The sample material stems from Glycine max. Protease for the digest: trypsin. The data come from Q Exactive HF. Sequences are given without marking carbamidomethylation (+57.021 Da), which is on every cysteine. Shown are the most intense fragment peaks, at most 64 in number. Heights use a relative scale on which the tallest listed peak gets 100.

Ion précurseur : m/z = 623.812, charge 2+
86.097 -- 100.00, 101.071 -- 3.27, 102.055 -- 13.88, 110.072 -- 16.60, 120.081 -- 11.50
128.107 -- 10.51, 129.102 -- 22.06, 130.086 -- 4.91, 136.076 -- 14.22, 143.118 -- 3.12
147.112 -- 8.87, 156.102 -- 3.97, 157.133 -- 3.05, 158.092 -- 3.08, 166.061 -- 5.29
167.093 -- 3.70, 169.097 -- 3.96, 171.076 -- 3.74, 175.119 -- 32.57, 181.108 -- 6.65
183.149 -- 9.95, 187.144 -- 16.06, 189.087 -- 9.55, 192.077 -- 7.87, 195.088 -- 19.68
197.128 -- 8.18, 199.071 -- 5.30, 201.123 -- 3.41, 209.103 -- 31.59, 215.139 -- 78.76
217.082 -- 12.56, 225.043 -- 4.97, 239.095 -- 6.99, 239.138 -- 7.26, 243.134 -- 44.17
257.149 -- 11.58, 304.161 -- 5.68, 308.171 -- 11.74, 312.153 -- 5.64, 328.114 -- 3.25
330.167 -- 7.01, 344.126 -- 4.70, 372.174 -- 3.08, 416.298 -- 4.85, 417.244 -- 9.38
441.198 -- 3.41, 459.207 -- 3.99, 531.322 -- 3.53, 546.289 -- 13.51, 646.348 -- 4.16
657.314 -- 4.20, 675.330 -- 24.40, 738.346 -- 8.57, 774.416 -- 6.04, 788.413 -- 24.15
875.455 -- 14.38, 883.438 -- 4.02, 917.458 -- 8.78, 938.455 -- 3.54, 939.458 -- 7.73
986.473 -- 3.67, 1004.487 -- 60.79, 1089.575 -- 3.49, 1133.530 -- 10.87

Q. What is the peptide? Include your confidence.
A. LESELEELER (prob. 0.99)

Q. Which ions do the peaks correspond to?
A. 86.097 = imm(L/I); 102.055 = imm(E); 158.092 = y1-NH3; 175.119 = y1; 189.087 = ES-CO internal; 199.071 = ES-H2O internal; 215.139 = a2; 217.082 = ES internal; 243.134 = b2; 304.161 = y2; 312.153 = b3-H2O; 330.167 = b3; 372.174 = ELE internal; 417.244 = y3; 441.198 = b4-H2O; 459.207 = b4; 546.289 = y4; 657.314 = y5-H2O; 675.330 = y5; 788.413 = y6; 917.458 = y7; 986.473 = y8-H2O; 1004.487 = y8; 1133.530 = y9

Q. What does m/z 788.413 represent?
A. The peak at m/z 788.413 is y6: the last 6 residues (LEELER), charge 1+.

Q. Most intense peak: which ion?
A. Ion: imm(L/I). m/z: 86.097. Corresponds to the immonium ion of leucine or isoleucine.